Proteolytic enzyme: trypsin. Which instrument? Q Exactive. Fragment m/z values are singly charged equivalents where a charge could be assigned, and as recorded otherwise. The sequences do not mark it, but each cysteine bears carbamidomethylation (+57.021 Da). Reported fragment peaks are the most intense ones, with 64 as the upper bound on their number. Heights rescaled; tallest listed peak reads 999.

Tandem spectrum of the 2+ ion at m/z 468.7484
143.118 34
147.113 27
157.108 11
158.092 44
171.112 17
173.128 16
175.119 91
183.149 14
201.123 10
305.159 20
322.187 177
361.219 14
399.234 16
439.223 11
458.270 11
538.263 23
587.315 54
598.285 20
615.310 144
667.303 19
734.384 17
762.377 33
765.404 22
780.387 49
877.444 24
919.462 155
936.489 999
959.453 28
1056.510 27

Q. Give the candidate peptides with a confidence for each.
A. RLESEFR (99%)

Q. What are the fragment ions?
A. y1-H2O 157.108; y1-NH3 158.092; y1 175.119; y2-NH3 305.159; y2 322.187; b3 399.234; y4 538.263; a5 587.315; b5-NH3 598.285; b5 615.310; y5 667.303; a6 734.384; b6 762.377; y6 780.387; p 936.489

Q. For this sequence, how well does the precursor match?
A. -0.2 ppm, based on a calculated m/z of 468.7485.

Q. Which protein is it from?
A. WW domain-containing protein ZK1098.1 (prp-40, P34600), residues 580 to 586 (shared; other genes: 1).

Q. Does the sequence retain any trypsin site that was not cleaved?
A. Yes, 1: after R1.

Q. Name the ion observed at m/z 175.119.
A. The peak at m/z 175.119 comes from y1, that is, the last residue (R), charge 1+.